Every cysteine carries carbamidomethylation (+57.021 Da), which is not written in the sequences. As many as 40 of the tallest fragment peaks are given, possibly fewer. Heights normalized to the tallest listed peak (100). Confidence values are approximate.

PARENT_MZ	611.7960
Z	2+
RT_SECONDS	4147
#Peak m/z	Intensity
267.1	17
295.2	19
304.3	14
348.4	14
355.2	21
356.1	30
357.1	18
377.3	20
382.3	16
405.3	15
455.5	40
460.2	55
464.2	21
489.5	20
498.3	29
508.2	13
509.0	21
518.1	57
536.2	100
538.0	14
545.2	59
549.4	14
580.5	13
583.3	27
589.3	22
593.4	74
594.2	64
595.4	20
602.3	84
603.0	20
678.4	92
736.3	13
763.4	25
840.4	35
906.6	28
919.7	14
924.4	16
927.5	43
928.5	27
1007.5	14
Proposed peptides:
* GMQDIAFGVER (prob. 99%)
PTMs: none; Molecular formula: C52H83N15O17S; Calculated mass: 1221.5812 Da; Precursor mass error: -3.1 ppm; Explained intensity: 32%; Bond coverage: 6 of 10; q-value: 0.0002; Precursor neutral mass: 1221.577 Da; Residues whose order the peaks leave open: D4-I5, A6-F7, G8-V9, E10-R11
Ion assignments: y2+ (304.3) | y4+ (460.2) | y9++ (518.1) | b5+ (545.2) | y10++ (583.3) | y5-H2O+ (589.3) | parent-H2O++ (603.0) | y6+ (678.4) | b7+ (763.4) | y8+ (906.6)

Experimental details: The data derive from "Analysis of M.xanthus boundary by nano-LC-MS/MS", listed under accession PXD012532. The specimen is from Myxococcus xanthus DK 1622. The sample: strain: DK1622; material: colony cells from interaction zone; medium: CTT agar (1.5%); pairing: wild type with wild type (non-boundary); genotype: wild type. Protease: trypsin. How were the spectra acquired? On LTQ Orbitrap Velos, using CID. Fragment tolerance: 0.5 m/z.